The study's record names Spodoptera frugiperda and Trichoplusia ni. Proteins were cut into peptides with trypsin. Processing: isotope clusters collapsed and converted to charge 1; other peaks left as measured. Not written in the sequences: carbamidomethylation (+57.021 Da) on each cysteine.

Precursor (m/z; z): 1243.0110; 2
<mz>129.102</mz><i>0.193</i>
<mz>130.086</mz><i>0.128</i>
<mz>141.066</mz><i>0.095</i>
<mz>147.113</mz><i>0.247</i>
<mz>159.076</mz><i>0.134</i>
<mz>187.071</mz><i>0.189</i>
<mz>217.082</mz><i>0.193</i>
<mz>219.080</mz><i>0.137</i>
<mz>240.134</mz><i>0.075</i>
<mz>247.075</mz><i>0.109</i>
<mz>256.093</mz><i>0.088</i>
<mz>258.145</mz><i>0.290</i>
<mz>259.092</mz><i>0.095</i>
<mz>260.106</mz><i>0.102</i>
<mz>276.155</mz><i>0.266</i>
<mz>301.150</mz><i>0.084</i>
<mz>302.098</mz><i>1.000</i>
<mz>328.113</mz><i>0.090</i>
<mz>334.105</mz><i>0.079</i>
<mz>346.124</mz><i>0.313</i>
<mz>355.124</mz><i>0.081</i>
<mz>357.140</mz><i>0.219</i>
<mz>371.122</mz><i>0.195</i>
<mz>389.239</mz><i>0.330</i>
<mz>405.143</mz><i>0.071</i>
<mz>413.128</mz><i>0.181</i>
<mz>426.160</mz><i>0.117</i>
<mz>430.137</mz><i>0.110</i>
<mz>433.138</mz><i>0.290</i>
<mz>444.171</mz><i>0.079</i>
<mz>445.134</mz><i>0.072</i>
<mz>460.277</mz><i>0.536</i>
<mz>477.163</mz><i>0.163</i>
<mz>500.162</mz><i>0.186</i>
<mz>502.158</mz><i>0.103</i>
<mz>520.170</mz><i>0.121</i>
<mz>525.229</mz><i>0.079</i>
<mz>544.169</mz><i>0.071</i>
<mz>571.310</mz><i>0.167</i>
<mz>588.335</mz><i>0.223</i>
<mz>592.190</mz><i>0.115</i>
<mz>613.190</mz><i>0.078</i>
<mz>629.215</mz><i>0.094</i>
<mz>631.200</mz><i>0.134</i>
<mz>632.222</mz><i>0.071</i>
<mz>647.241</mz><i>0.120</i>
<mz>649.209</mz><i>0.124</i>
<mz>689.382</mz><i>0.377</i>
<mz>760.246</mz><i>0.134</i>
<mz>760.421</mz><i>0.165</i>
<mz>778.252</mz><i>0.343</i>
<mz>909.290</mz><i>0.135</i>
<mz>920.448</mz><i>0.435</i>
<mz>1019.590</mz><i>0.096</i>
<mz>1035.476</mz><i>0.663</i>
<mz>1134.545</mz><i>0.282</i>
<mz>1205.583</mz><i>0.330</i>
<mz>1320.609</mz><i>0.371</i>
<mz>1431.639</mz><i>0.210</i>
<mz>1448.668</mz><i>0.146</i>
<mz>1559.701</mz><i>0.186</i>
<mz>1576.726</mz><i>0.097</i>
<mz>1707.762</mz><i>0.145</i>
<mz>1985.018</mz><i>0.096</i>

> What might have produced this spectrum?
N(+0.98)ADMSEEMQQDAVDCATQALEK
Posterior probability: 99%
Competing matches: none in contention

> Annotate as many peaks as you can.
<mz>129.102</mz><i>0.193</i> y1-H2O
<mz>130.086</mz><i>0.128</i> y1-NH3
<mz>141.066</mz><i>0.095</i> ?
<mz>147.113</mz><i>0.247</i> y1
<mz>159.076</mz><i>0.134</i> a2
<mz>187.071</mz><i>0.189</i> b2
<mz>217.082</mz><i>0.193</i> internal SE
<mz>219.080</mz><i>0.137</i> internal MS
<mz>240.134</mz><i>0.075</i> ?
<mz>247.075</mz><i>0.109</i> internal DM
<mz>256.093</mz><i>0.088</i> ?
<mz>258.145</mz><i>0.290</i> y2-H2O
<mz>259.092</mz><i>0.095</i> internal EE
<mz>260.106</mz><i>0.102</i> internal MQ
<mz>276.155</mz><i>0.266</i> y2
<mz>301.150</mz><i>0.084</i> internal ATQ
<mz>302.098</mz><i>1.000</i> b3
<mz>328.113</mz><i>0.090</i> internal SEE-H2O
<mz>334.105</mz><i>0.079</i> internal DMS
<mz>346.124</mz><i>0.313</i> internal SEE
<mz>355.124</mz><i>0.081</i> ?
<mz>357.140</mz><i>0.219</i> ?
<mz>371.122</mz><i>0.195</i> ?
<mz>389.239</mz><i>0.330</i> y3
<mz>405.143</mz><i>0.071</i> a4
<mz>413.128</mz><i>0.181</i> ?
<mz>426.160</mz><i>0.117</i> ?
<mz>430.137</mz><i>0.110</i> ?
<mz>433.138</mz><i>0.290</i> b4
<mz>444.171</mz><i>0.079</i> ?
<mz>445.134</mz><i>0.072</i> ?
<mz>460.277</mz><i>0.536</i> y4
<mz>477.163</mz><i>0.163</i> internal MSEE
<mz>500.162</mz><i>0.186</i> ?
<mz>502.158</mz><i>0.103</i> b5-H2O
<mz>520.170</mz><i>0.121</i> b5
<mz>525.229</mz><i>0.079</i> ?
<mz>544.169</mz><i>0.071</i> ?
<mz>571.310</mz><i>0.167</i> y5-NH3
<mz>588.335</mz><i>0.223</i> y5
<mz>592.190</mz><i>0.115</i> ?
<mz>613.190</mz><i>0.078</i> ?
<mz>629.215</mz><i>0.094</i> ?
<mz>631.200</mz><i>0.134</i> b6-H2O
<mz>632.222</mz><i>0.071</i> ?
<mz>647.241</mz><i>0.120</i> ?
<mz>649.209</mz><i>0.124</i> b6
<mz>689.382</mz><i>0.377</i> y6
<mz>760.246</mz><i>0.134</i> b7-H2O
<mz>760.421</mz><i>0.165</i> y7
<mz>778.252</mz><i>0.343</i> b7
<mz>909.290</mz><i>0.135</i> b8
<mz>920.448</mz><i>0.435</i> y8
<mz>1019.590</mz><i>0.096</i> ?
<mz>1035.476</mz><i>0.663</i> y9
<mz>1134.545</mz><i>0.282</i> y10
<mz>1205.583</mz><i>0.330</i> y11
<mz>1320.609</mz><i>0.371</i> y12
<mz>1431.639</mz><i>0.210</i> y13-NH3
<mz>1448.668</mz><i>0.146</i> y13
<mz>1559.701</mz><i>0.186</i> y14-NH3
<mz>1576.726</mz><i>0.097</i> y14
<mz>1707.762</mz><i>0.145</i> y15
<mz>1985.018</mz><i>0.096</i> ?

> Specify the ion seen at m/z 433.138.
The peak at m/z 433.138 is the ion b4, which here means the first 4 residues (NADM), charge 1+.

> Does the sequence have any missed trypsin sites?
None were missed.

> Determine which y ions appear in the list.
y1, y2, y3, y4, y5, y6, y7, y8, y9, y10, y11, y12, y13, y14 and y15.